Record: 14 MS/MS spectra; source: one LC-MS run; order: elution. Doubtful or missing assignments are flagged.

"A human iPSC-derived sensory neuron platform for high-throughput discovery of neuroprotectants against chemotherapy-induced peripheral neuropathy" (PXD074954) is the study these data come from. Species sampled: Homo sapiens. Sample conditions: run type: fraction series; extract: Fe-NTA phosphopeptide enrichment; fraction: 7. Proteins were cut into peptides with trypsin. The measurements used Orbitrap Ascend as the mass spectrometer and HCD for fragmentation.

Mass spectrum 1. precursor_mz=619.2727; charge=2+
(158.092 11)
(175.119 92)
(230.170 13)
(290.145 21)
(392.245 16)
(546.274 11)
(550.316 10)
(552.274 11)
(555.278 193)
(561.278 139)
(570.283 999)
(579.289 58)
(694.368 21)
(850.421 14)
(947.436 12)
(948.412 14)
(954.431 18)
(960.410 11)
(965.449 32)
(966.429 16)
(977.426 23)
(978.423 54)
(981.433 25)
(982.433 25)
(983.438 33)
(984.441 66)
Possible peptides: {"(+304.21)-SASGSSS(+79.97)DR": "60%", "(+304.21)-SASGSS(+79.97)SDR": "35%"}
From protein: Serine/arginine repetitive matrix protein 2 (SRRM2, Q9UQ35)
Peaks accounted for under the best match: 158.09 [y1-17], 175.12 [y1], 290.15 [y2], 392.25 [b1], 550.32 [b3], 570.28 [p-98^2+], 694.37 [b5], 850.42 [b7-98], 965.45 [b8-98]

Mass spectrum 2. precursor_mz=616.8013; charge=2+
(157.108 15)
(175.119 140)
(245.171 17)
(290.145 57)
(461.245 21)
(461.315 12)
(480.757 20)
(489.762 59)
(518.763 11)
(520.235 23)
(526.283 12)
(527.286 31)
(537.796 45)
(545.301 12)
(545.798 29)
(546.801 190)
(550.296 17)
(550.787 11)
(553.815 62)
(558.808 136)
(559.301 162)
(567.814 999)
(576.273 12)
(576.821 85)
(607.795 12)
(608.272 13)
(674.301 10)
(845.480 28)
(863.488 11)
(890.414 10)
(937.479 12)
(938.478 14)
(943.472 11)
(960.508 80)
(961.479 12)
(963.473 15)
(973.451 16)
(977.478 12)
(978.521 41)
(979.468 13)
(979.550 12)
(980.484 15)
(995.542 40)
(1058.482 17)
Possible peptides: {"(+304.21)-RAT(+79.97)TEDR": "95%"}
Monoisotopic mass: 1231.5883 Da | From protein: Actin-related protein 2/3 complex subunit 1A (ARPC1A, Q92747) | Residues the ladder does not order: A2-T3, T4-E5
Peaks accounted for: 157.11 [y1-18], 175.12 [y1], 290.15 [y2], 461.32 [b1], 480.76 [b6-98^2+], 520.24 [y4], 567.81 [p-98^2+], 607.80 [p-18^2+], 845.48 [b5-98], 960.51 [b6-98], 1058.48 [b6]

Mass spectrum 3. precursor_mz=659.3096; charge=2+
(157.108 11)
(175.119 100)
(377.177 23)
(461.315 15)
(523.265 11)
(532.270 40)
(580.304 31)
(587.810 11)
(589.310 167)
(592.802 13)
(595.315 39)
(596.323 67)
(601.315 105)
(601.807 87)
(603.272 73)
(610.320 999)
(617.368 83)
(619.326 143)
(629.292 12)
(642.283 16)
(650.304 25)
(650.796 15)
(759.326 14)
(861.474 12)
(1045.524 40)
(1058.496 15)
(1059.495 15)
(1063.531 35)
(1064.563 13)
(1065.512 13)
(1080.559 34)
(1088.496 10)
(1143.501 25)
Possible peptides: {"(+304.21)-RSS(+79.97)PESDR": "80%", "(+304.21)-RS(+79.97)SPESDR": "20%"}
From protein: Zinc finger CCCH domain-containing protein 13 (ZC3H13, Q5T200)
Peaks accounted for under the best match: 157.11 [y1-18], 175.12 [y1], 377.18 [y3], 461.32 [b1], 523.27 [b7-98^2+], 603.27 [y5], 610.32 [p-98^2+], 617.37 [b3-98], 650.30 [p-18^2+], 650.80 [p-17^2+], 759.33 [y7-98], 1045.52 [b7-98], 1143.50 [b7]

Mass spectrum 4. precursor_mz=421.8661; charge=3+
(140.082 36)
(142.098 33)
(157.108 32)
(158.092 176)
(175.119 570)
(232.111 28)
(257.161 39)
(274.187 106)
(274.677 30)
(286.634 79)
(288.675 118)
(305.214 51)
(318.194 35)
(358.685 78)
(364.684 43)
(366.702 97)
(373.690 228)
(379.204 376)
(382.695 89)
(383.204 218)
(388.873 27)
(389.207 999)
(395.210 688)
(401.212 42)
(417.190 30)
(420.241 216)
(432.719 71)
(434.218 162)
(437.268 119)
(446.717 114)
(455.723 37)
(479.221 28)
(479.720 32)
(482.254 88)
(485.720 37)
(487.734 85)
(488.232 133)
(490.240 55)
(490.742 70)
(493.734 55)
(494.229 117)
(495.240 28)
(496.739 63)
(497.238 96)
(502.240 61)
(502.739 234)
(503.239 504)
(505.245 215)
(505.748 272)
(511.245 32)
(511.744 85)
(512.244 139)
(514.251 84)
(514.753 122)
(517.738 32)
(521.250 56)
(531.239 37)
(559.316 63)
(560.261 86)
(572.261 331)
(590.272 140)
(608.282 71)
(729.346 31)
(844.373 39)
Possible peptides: {"(+304.21)-DRS(+79.97)SC(+57.02)VR": "85%", "(+304.21)-DRSS(+79.97)C(+57.02)VR": "10%"}
Monoisotopic mass: 1262.5763 Da | From protein: NK-tumor recognition protein (NKTR, P30414) | Residues the ladder does not order: none
Peaks accounted for under the best match: 157.11 [y1-18], 158.09 [y1-17], 175.12 [y1], 257.16 [y2-17], 274.19 [y2], 288.68 [b2^2+], 305.21 [intact tag], 366.70 [b4-98^2+], 373.69 [y6-98^2+], 389.21 [p-98^3+], 417.19 [y3-17], 420.24 [b1], 434.22 [y3], 446.72 [b5-98^2+], 503.24 [y4-18], 521.25 [y4], 559.32 [b2-17], 590.27 [y5-98]

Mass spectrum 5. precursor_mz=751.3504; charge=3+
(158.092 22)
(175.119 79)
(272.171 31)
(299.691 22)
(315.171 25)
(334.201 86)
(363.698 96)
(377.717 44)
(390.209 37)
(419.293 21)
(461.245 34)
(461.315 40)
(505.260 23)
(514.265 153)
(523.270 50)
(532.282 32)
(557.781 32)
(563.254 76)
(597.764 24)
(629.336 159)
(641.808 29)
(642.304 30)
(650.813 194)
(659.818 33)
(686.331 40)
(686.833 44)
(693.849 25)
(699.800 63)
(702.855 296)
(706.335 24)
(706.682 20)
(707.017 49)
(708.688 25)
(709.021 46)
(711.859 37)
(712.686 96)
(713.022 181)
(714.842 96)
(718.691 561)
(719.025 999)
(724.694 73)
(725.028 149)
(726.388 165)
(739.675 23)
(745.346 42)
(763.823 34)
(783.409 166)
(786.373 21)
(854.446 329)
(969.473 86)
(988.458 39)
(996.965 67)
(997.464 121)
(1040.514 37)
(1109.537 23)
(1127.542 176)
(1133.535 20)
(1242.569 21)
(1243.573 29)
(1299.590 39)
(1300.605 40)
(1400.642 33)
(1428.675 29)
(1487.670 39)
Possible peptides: {"(+304.21)-RHS(+79.97)STGDSADAGPPAAGSAR": "98%"}
Monoisotopic mass: 2251.0303 Da | From protein: Capping protein-inhibiting regulator of actin dynamics (CRACD, Q6ZU35) | Residues the ladder does not order: G17-A19
Peaks accounted for: 158.09 [y1-17], 175.12 [y1], 299.69 [b2^2+], 315.17 [y7^2+], 334.20 [b3-98^2+], 363.70 [y8^2+], 377.72 [b4-98^2+], 390.21 [y4], 461.25 [y5], 461.32 [b1], 532.28 [y6], 557.78 [b8-98^2+], 563.25 [b7^2+], 597.76 [b8-18^2+], 629.34 [y7], 650.81 [b10-98^2+], 686.33 [b11-98^2+], 686.83 [b11-98^2+ isotope], 699.80 [b10^2+], 714.84 [b12-98^2+], 718.69 [p-98^3+], 719.03 [p-98^3+ isotope], 726.39 [y8], 745.35 [p-18^3+], 763.82 [b12^2+], 783.41 [y9], 854.45 [y10], 969.47 [y11], 1040.51 [y12], 1109.54 [y13-18], 1127.54 [y13], 1242.57 [y14], 1243.57 [y14 isotope], 1299.59 [y15], 1400.64 [y16], 1428.68 [b12-98], 1487.67 [y17]

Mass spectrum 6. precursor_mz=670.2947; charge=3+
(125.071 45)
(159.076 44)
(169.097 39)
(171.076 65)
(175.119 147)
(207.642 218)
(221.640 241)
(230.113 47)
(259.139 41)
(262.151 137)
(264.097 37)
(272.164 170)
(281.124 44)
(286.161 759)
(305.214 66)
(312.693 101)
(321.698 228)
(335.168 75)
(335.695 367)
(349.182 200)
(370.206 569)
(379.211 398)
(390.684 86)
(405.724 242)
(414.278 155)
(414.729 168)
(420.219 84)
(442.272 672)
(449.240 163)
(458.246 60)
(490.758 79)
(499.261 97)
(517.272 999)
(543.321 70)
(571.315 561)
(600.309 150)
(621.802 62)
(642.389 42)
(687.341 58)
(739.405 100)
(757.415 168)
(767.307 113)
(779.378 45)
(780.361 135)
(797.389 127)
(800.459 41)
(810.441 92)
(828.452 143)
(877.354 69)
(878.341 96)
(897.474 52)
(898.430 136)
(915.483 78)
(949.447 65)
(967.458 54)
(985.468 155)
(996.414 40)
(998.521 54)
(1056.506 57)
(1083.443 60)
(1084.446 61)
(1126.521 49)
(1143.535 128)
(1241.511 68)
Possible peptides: {"(+304.21)-HEVSASTQS(+79.97)T(+79.97)PASSR": "65%", "(+304.21)-HEVSAST(+79.97)QST(+79.97)PASSR": "30%"}
From protein: Spectrin beta chain, non-erythrocytic 1 (SPTBN1, Q01082)
Peaks accounted for under the best match: 159.08 [internal SA], 169.10 [internal PA], 175.12 [y1], 221.64 [b1^2+], 230.11 [internal TQ], 259.14 [y5^2+], 262.15 [y2], 286.16 [b2^2+], 305.21 [intact tag], 335.70 [b3^2+], 349.18 [y3], 370.21 [b4-18^2+], 379.21 [b4^2+], 405.72 [b5-18^2+], 414.28 [a1], 414.73 [b5^2+], 420.22 [y4], 442.27 [b1], 449.24 [b6-18^2+], 458.25 [b6^2+], 499.26 [y5-18], 517.27 [y5], 543.32 [a2], 571.32 [b2], 600.31 [y6-98], 642.39 [a3], 739.41 [b4-18], 757.42 [b4], 767.31 [y7-98], 800.46 [a5], 810.44 [b5-18], 828.45 [b5], 897.47 [b6-18], 915.48 [b6], 996.41 [y9-98], 998.52 [b7-18], 1083.44 [y10-98], 1084.45 [y10-98 isotope], 1241.51 [y12-98]

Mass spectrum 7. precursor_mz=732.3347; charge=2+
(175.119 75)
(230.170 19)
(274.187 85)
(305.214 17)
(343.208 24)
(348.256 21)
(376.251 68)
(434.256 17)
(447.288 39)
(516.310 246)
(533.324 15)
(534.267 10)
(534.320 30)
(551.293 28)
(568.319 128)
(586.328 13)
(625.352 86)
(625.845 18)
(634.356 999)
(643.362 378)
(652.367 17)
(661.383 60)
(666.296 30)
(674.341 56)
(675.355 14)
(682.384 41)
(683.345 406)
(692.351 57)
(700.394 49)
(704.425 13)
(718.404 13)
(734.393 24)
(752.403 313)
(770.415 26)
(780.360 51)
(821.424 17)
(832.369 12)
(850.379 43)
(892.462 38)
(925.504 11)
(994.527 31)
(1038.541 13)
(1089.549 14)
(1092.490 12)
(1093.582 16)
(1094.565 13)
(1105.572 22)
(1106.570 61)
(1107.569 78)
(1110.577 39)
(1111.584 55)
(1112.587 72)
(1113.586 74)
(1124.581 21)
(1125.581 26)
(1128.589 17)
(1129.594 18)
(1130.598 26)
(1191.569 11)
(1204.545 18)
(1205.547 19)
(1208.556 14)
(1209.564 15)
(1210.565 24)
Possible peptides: {"(+304.21)-AAS(+79.97)PSPQS(+79.97)VR": "99%"}
Monoisotopic mass: 1462.6543 Da | From protein: Serine/arginine repetitive matrix protein 1 (SRRM1, Q8IYB3) | Residues the ladder does not order: P4-S5, P6-S8
Peaks accounted for: 175.12 [y1], 274.19 [y2], 305.21 [intact tag], 343.21 [y3-98], 348.26 [a1], 376.25 [b1], 447.29 [b2], 516.31 [b3-98], 568.32 [y5-98], 666.30 [y5], 683.35 [p-98^2+], 700.39 [b5-98], 752.40 [y7-98], 780.36 [b5-18], 832.37 [y7-18], 850.38 [y7], 925.50 [b7-98], 1191.57 [b9-98]

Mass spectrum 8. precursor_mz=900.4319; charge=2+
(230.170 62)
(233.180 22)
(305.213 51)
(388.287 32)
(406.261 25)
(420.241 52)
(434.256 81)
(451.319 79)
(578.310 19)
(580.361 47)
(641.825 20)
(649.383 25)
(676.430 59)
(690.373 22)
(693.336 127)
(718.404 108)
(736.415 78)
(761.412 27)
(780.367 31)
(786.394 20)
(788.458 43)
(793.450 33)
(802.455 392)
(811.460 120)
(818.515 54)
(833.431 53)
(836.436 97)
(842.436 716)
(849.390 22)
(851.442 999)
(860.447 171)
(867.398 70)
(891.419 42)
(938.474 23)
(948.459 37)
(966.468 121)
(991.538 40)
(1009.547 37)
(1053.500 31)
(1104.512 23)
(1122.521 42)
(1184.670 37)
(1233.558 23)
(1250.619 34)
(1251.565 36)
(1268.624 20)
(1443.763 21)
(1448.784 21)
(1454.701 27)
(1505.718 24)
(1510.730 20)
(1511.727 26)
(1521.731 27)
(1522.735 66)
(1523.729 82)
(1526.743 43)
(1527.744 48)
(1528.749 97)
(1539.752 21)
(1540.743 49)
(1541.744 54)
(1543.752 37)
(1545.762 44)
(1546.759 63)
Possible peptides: {"(+304.21)-EGSDSSVSS(+79.97)EK(+304.21)": "98%"}
Monoisotopic mass: 1798.8483 Da | From protein: Nuclear protein MDM1 (MDM1, Q8TC05) | Residues the ladder does not order: G2-S3
Peaks accounted for: 305.21 [intact tag], 406.26 [a1], 434.26 [b1], 451.32 [y1], 578.31 [b3], 580.36 [y2], 649.38 [y3-98], 693.34 [b4], 736.42 [y4-98], 780.37 [b5], 849.39 [b6-18], 851.44 [p-98^2+], 867.40 [b6], 891.42 [p-18^2+], 938.47 [a7], 948.46 [b7-18], 966.47 [b7], 1009.55 [y7-98], 1053.50 [b8], 1122.52 [b9-98], 1251.57 [b10-98], 1268.62 [y10-98]

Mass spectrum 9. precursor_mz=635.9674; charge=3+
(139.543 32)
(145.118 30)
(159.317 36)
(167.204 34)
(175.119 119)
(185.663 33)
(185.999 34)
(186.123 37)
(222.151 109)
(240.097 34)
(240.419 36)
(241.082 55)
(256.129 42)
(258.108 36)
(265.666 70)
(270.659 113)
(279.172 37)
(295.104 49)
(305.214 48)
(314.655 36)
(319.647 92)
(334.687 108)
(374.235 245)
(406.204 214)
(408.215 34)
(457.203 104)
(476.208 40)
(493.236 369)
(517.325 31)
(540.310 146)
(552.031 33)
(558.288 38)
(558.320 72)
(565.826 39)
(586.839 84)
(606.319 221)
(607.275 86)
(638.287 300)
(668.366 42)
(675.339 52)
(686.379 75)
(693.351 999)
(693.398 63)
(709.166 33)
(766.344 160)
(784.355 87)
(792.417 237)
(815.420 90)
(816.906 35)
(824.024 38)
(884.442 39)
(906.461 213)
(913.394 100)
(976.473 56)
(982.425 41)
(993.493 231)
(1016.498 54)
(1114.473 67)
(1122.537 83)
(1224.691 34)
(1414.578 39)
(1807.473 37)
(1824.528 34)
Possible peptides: {"(+304.21)-S(+79.97)PSQESNVSLSGSSR": "99%"}
Monoisotopic mass: 1904.8802 Da | From protein: Transcription factor HIVEP3 (HIVEP3, Q5T1R4) | Residues the ladder does not order: S1-Q4, G12-S14
Peaks accounted for: 175.12 [y1], 240.10 [internal QE-18], 258.11 [internal QE], 305.21 [intact tag], 406.20 [y4], 476.21 [y5-17], 493.24 [y5], 558.32 [b3-98], 606.32 [y6], 638.29 [b3-18], 675.34 [y7-18], 686.38 [b4-98], 693.35 [y7], 766.34 [b4-18], 784.36 [b4], 792.42 [y8], 815.42 [b5-98], 906.46 [y9], 913.39 [b5], 976.47 [y10-17], 982.43 [b6-18], 993.49 [y10], 1016.50 [b7-98], 1114.47 [b7], 1122.54 [y11]

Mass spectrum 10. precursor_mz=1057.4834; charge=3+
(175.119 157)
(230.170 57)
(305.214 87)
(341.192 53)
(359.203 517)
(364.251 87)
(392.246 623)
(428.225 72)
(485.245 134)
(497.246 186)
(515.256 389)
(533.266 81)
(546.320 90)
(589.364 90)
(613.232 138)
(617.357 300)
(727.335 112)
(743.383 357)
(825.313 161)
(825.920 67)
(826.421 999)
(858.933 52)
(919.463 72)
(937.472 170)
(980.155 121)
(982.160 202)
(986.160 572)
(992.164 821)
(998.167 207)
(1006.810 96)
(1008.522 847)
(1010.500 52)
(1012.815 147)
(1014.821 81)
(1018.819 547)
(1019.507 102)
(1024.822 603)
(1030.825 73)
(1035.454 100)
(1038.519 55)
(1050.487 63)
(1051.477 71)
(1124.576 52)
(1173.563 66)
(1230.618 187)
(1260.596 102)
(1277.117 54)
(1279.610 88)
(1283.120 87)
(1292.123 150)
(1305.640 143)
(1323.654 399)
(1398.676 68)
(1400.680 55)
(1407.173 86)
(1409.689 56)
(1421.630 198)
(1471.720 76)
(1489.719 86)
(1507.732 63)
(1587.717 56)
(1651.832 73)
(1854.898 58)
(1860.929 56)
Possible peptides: {"(+304.21)-SPGAPSAGEAEARPS(+79.97)PSTTPLPDSS(+79.97)PSR": "75%", "(+304.21)-SPGAPS(+79.97)AGEAEARPSPSTTPLPDSS(+79.97)PSR": "15%"}
From protein: NHS-like protein 1 (NHSL1, Q5SYE7)
Peaks accounted for under the best match: 175.12 [y1], 305.21 [intact tag], 341.19 [y3-18], 359.20 [y3], 364.25 [a1], 392.25 [b1], 428.23 [y4-98], 515.26 [y5-98], 546.32 [b3], 589.36 [a4], 613.23 [y5], 617.36 [b4], 727.34 [y7-98], 743.38 [b13^2+], 825.31 [y7], 826.42 [b15-98^2+], 937.47 [y9-98], 1019.51 [b19-98^2+], 1024.82 [p-98^3+], 1035.45 [y9], 1038.52 [y10-98], 1051.48 [p-18^3+], 1124.58 [b21-98^2+], 1173.56 [b21^2+], 1230.62 [b23-98^2+], 1279.61 [b23^2+], 1323.65 [y13-98], 1421.63 [y13], 1651.83 [b15-98]

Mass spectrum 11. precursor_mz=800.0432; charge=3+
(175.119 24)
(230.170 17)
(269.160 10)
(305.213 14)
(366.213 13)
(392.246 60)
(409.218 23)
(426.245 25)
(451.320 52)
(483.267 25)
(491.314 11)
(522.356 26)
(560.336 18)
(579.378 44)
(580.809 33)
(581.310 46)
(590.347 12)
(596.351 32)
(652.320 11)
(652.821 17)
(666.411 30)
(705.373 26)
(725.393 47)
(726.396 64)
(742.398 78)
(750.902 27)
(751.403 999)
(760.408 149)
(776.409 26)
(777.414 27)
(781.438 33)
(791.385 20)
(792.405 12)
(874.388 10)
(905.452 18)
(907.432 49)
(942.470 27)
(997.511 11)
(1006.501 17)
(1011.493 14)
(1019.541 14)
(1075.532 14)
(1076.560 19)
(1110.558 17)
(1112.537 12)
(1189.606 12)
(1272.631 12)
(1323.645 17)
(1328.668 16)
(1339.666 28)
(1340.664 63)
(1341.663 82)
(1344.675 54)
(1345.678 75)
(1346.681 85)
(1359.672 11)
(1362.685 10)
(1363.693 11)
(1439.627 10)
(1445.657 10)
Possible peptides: {"(+304.21)-SPTDSDVS(+79.97)LDSEDSGAK(+304.21)": "90%"}
Monoisotopic mass: 2397.1082 Da | From protein: Isoform 2 of Synaptopodin (SYNPO, Q8N3V7-2) | Residues the ladder does not order: P2-T3, S8-L9, S11-E12
Peaks accounted for: 305.21 [intact tag], 392.25 [b1], 451.32 [y1], 522.36 [y2], 579.38 [y3], 590.35 [b3], 666.41 [y4], 705.37 [b4], 781.44 [y5], 792.41 [b5], 907.43 [b6], 997.51 [y7], 1006.50 [b7], 1075.53 [b8-98], 1112.54 [y8]

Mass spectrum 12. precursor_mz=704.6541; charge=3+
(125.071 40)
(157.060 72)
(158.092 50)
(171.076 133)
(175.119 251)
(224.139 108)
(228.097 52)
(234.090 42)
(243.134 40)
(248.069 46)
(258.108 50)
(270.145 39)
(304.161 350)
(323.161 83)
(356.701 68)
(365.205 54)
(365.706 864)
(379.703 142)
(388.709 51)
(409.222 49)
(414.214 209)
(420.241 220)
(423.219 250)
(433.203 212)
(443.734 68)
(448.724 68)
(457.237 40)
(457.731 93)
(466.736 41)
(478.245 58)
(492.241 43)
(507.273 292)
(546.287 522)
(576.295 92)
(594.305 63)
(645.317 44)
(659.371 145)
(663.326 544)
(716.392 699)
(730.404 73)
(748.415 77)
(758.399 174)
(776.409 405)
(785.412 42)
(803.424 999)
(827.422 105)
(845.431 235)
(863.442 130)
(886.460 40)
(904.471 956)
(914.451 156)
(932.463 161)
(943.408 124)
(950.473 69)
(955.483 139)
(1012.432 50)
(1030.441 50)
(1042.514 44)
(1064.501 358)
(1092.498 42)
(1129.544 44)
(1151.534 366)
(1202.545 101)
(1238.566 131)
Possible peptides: {"(+304.21)-DSSS(+79.97)LSSC(+57.02)TSGILEER": "95%", "(+304.21)-DSS(+79.97)SLSSC(+57.02)TSGILEER": "5%"}
Monoisotopic mass: 2110.9414 Da | From protein: Cdc42 effector protein 4 (CDC42EP4, Q9H3Q1) | Residues the ladder does not order: S4-L5
Peaks accounted for under the best match: 158.09 [y1-17], 175.12 [y1], 243.13 [internal LE], 248.07 [internal SC(+57.02)], 304.16 [y2], 420.24 [b1], 433.20 [y3], 443.73 [y8-18^2+], 507.27 [b2], 546.29 [y4], 576.30 [b3-18], 594.31 [b3], 659.37 [y5], 663.33 [b4-98], 716.39 [y6], 776.41 [b5-98], 785.41 [y7-18], 803.42 [y7], 863.44 [b6-98], 886.46 [y8-18], 904.47 [y8], 943.41 [b6-18], 950.47 [b7-98], 1030.44 [b7-18], 1064.50 [y9], 1151.53 [y10], 1238.57 [y11]

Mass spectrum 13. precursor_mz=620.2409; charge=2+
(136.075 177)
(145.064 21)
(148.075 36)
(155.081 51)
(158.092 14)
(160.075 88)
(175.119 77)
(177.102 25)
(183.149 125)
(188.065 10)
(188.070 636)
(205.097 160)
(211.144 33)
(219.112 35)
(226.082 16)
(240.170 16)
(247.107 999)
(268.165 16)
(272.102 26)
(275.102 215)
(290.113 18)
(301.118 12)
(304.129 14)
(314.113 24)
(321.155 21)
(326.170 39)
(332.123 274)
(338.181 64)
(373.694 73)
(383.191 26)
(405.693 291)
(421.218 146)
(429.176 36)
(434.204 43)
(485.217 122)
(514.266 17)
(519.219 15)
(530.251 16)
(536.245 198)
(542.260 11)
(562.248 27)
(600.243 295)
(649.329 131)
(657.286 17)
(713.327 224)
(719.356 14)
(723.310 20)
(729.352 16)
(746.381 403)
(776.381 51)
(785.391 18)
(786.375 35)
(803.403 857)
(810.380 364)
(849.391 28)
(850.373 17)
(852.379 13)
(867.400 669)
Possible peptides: {"(+42.01)-S(+79.97)YGPLDM(+15.99)YR": "99%"}
Monoisotopic mass: 1238.4679 Da | From protein: Syntaxin-12 (STX12, Q86Y82) | Residues the ladder does not order: S1-Y2
Peaks accounted for: 136.08 [imm. Y], 158.09 [y1-17], 175.12 [y1], 268.17 [internal GPL], 275.10 [b2-98], 321.16 [y2-17], 326.17 [internal PLD], 332.12 [b3-98], 338.18 [y2], 373.69 [y6-64^2+], 383.19 [internal GPLD], 405.69 [y6^2+], 421.22 [y3-64], 429.18 [b4-98], 434.20 [y7^2+], 485.22 [y3], 536.25 [y4-64], 542.26 [b5-98], 600.24 [y4], 649.33 [y5-64], 657.29 [b6-98], 713.33 [y5], 746.38 [y6-64], 803.40 [y7-64], 810.38 [y6], 849.39 [y7-18], 850.37 [y7-17], 867.40 [y7]

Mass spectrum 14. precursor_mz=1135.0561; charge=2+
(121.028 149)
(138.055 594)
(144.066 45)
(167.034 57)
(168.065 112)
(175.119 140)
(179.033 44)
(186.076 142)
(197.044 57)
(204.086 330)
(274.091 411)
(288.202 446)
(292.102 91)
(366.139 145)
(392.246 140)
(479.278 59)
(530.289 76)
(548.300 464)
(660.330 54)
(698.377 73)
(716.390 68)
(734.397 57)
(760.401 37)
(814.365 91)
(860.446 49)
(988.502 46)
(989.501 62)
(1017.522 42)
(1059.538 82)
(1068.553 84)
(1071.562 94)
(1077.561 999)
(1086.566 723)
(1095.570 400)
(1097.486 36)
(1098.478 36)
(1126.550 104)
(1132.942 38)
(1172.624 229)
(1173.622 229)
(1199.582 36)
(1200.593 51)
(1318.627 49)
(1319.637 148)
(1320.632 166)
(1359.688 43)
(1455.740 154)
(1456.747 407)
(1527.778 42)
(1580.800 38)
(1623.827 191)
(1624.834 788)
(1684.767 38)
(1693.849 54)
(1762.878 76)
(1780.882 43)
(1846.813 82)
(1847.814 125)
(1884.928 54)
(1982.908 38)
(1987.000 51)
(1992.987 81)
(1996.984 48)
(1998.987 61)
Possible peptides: {"(+304.21)-SSS(+79.97)PAPADIAQTVQEDLR": "99%"}
Monoisotopic mass: 2268.0960 Da | From protein: Ras GTPase-activating protein-binding protein 1 (G3BP1, Q13283) | Residues the ladder does not order: P4-A5, P6-D8, T12-V13, Q14-D16
Peaks accounted for: 175.12 [y1], 288.20 [y2], 392.25 [b1], 479.28 [b2], 548.30 [b3-98], 660.33 [y5], 716.39 [b5-98], 814.37 [b5], 860.45 [y7], 988.50 [y8], 1059.54 [y9], 1097.49 [b8], 1126.55 [p-17^2+], 1172.62 [y10], 1173.62 [y10 isotope], 1455.74 [y13], 1623.83 [y15]